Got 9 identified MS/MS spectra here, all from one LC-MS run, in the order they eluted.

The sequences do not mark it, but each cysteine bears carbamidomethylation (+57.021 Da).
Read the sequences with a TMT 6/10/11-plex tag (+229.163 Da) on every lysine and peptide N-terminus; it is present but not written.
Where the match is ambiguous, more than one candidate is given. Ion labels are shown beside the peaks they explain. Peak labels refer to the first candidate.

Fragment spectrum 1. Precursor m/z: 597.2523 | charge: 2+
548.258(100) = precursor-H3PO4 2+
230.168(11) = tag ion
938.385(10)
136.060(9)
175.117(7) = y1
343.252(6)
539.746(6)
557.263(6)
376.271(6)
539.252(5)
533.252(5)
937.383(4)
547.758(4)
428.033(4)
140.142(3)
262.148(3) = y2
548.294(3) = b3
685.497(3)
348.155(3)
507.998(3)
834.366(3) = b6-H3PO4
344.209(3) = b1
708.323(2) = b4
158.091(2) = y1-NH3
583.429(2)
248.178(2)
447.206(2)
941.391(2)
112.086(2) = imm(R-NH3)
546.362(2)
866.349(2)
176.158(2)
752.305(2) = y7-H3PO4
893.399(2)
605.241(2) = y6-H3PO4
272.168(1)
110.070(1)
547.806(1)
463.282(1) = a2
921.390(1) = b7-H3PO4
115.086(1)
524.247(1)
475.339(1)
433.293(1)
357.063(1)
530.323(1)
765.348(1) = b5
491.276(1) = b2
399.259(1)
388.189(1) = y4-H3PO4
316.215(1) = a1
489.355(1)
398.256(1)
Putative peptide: NFGCGS(+79.97)SR, 95%
Precursor mass error: +0.1 ppm
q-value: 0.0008
Protein's organism: Clostridium acetobutylicum

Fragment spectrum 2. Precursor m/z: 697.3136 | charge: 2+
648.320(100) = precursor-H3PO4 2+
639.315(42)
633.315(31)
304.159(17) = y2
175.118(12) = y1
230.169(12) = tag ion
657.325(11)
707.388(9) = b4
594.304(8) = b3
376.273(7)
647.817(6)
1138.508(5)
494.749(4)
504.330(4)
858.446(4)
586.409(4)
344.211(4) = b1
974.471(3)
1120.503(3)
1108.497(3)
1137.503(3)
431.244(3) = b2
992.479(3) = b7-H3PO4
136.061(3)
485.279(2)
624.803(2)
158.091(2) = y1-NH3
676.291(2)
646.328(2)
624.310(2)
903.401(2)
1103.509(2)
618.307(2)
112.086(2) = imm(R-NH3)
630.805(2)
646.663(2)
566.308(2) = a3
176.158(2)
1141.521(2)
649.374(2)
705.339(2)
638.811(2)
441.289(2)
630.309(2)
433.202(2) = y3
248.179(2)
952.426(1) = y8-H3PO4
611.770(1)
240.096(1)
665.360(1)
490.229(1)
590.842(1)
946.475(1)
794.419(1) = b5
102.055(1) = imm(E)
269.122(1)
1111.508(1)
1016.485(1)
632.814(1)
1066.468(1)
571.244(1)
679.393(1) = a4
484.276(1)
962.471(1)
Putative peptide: NSYLSS(+79.97)EER, 95%
Precursor mass error: +0.1 ppm
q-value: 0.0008
Protein's organism: Clostridium acetobutylicum

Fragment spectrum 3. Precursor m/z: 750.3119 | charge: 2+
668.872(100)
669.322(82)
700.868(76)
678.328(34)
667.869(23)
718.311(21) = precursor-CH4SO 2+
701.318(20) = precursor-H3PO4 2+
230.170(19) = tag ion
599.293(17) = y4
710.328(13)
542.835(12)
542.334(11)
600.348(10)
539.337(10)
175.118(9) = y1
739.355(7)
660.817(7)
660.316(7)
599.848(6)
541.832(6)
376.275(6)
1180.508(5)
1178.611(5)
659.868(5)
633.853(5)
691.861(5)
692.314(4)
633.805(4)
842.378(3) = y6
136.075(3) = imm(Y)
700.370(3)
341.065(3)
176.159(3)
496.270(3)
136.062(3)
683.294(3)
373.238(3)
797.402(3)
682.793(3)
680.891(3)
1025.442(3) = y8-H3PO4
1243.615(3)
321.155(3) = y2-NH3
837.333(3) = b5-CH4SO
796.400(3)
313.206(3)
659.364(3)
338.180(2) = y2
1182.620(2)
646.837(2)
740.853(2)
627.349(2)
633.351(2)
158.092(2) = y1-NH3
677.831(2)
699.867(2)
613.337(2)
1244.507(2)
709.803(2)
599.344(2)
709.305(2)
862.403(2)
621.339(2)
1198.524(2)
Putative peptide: M(+15.99)NS(+79.97)QDFNYR, 90%
Precursor mass error: -1.5 ppm
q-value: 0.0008
Protein's organism: Clostridium acetobutylicum

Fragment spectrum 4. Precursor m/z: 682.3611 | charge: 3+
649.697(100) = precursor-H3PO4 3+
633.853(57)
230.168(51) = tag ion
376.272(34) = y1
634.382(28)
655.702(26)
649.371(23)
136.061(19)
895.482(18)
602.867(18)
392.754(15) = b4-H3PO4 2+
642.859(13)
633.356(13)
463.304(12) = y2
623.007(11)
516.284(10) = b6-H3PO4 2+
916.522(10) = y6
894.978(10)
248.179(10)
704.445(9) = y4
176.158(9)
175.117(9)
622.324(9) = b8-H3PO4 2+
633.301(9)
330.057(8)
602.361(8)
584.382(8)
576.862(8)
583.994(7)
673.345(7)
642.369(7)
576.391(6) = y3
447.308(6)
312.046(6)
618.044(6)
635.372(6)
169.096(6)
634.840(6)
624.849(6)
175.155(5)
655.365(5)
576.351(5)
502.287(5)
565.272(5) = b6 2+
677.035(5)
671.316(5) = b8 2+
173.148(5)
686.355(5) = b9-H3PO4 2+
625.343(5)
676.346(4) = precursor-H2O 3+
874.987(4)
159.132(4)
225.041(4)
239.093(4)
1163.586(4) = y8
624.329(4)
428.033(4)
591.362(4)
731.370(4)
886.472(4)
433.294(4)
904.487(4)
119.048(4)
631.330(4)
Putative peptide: GKGT(+79.97)SCPDQLSK, 98%
Precursor mass error: -0.9 ppm
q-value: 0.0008
Protein's organism: Clostridium acetobutylicum

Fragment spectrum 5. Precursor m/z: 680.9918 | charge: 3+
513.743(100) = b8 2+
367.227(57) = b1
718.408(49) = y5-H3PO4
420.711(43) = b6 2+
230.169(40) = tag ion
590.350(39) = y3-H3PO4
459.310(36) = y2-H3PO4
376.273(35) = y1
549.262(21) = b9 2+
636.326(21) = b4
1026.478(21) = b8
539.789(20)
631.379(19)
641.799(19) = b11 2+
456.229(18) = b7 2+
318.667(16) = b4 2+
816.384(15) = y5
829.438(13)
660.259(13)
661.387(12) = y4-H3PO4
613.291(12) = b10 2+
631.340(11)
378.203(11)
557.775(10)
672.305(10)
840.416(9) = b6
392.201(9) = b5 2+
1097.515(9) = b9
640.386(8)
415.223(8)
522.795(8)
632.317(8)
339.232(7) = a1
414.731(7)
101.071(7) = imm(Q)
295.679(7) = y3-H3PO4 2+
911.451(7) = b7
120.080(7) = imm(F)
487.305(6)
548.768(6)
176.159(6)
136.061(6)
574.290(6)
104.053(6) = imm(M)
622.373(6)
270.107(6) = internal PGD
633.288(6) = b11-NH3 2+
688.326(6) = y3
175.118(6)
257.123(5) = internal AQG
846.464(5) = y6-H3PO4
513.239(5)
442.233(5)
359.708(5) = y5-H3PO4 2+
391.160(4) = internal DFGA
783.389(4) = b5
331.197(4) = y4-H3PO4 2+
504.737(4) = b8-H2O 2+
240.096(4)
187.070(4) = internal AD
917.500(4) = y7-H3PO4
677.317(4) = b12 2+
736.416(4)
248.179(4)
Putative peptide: HPGDFGADAQGAMT(+79.97)K, 99%
Precursor mass error: -0.3 ppm
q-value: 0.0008
Protein's organism: Equus caballus

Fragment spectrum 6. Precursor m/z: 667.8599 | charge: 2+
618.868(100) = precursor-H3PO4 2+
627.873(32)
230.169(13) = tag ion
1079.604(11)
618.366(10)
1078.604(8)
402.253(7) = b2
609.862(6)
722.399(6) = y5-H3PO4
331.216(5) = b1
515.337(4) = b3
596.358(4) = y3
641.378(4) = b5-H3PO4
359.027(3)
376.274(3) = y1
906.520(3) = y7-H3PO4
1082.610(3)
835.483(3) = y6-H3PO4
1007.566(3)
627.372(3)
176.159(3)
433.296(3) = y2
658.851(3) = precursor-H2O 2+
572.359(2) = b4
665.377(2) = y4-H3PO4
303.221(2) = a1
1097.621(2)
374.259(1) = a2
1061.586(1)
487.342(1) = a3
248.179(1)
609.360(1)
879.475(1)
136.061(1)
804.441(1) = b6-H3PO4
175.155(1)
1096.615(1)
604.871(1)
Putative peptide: TAIGS(+79.97)YGK, 99%
Precursor mass error: +0.3 ppm
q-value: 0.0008
Protein's organism: Clostridium acetobutylicum

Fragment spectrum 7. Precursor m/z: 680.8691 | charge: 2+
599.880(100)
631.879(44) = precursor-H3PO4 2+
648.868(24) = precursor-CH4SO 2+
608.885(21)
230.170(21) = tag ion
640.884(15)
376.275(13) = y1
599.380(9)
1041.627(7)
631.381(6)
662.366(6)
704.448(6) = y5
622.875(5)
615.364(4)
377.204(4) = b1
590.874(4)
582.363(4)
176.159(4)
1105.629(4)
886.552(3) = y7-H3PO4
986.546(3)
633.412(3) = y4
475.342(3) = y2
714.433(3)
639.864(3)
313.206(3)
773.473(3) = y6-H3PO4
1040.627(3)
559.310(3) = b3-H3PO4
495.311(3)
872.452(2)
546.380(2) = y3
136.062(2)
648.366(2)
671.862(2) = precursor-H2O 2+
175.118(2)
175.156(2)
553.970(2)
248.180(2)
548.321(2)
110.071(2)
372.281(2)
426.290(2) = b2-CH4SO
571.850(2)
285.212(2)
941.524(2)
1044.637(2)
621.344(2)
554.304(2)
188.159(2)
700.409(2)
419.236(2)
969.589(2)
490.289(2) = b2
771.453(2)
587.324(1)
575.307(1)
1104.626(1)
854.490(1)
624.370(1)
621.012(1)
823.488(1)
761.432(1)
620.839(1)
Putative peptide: M(+15.99)IS(+79.97)ASAVK, 99%
Precursor mass error: -0.2 ppm
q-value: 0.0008
Protein's organism: Clostridium acetobutylicum

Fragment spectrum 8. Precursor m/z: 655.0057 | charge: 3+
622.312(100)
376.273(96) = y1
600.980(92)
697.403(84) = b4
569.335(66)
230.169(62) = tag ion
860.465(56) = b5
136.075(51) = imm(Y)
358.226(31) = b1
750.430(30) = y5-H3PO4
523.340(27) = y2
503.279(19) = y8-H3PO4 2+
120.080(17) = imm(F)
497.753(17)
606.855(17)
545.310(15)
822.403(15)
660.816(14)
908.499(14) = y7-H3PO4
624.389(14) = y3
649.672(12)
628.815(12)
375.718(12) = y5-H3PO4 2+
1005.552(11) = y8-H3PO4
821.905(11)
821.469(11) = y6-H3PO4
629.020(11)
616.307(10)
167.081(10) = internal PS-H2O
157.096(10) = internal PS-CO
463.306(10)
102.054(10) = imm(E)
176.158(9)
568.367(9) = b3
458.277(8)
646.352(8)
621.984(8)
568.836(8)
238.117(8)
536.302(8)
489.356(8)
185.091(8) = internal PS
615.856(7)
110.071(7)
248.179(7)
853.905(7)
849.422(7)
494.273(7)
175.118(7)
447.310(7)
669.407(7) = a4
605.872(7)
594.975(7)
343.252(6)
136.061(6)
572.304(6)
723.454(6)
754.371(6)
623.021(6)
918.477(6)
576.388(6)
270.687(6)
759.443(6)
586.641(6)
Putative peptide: QPLEYPSAGS(+79.97)TFK, 98%
Precursor mass error: +2.4 ppm
Protein's organism: Clostridium acetobutylicum

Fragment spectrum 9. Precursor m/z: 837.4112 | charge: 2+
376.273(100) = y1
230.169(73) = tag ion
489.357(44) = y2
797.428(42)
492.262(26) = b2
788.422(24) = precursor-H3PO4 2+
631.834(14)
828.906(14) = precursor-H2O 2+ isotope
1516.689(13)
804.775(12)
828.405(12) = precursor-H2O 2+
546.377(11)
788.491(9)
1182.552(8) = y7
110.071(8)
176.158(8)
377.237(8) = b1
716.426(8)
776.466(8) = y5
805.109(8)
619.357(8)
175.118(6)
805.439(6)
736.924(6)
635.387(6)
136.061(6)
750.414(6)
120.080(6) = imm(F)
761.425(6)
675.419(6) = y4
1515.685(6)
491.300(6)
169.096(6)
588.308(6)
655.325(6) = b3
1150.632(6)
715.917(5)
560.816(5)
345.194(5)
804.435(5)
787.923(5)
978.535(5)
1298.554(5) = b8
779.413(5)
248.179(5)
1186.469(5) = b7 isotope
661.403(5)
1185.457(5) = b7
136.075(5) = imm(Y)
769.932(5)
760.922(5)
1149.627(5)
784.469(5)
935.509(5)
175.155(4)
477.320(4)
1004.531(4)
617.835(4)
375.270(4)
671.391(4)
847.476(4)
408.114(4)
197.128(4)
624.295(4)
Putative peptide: FDYY(+79.97)TGELK, 95% / FDY(+79.97)YTGELK, 5%
The fragments leave the site open.
Precursor mass error: -4.6 ppm
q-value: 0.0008
Protein's organism: Clostridium acetobutylicum

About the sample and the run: Species: Clostridium acetobutylicum. Sample details: medium: P2 fermentation medium. The digesting enzyme was trypsin. MS2 spectra: HCD, acquired on Q Exactive.